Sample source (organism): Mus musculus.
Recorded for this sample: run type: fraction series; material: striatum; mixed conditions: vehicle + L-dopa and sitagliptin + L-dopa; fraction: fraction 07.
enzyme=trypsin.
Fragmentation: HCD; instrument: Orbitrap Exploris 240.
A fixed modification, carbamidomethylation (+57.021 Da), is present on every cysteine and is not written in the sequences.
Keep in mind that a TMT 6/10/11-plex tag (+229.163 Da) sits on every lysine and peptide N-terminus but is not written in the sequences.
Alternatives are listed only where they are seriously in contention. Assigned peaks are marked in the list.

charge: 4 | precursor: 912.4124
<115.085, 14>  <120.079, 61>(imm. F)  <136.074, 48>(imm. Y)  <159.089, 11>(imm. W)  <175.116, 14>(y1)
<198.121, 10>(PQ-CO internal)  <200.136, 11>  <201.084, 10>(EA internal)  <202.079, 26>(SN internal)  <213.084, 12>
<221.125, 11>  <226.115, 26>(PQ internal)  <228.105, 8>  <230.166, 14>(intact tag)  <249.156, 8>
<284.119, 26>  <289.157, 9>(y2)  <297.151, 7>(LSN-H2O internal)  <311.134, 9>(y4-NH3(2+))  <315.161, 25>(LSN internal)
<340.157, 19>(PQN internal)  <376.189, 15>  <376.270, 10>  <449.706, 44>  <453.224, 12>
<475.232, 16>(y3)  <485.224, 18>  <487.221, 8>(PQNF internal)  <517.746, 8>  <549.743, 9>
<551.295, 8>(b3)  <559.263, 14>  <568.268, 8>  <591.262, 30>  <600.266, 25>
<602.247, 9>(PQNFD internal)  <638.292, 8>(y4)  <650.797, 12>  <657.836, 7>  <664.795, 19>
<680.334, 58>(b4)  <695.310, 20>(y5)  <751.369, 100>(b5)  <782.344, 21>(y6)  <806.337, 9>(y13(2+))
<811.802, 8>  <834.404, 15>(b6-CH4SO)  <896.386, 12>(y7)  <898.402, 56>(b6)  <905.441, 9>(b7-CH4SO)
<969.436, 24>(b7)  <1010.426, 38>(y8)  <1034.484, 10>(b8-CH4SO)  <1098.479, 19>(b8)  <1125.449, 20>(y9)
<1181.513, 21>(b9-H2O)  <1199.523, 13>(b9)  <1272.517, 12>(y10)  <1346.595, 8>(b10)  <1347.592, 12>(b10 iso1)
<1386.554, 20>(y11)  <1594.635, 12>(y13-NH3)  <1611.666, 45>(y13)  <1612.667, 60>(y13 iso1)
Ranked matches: {"FSSEAM(+15.99)AETFYLSNIVPQNFDNNSGYWNR": "very high, 99%"}
Modifications: oxidation on M6 | Chemical formula: C160[13C]4H233N40[15N]O52S | Calculated mass: 3645.6674 Da | Share of listed intensity explained: 74% | Bonds covered: 20 of 28 | Protein: Nuclease EXOG, mitochondrial (Exog, Q8C163) | Location: 149-177 | Measured neutral mass: 3645.620 Da | Order not shown by the fragments: F1-S3, Y11-V16, P17-Q18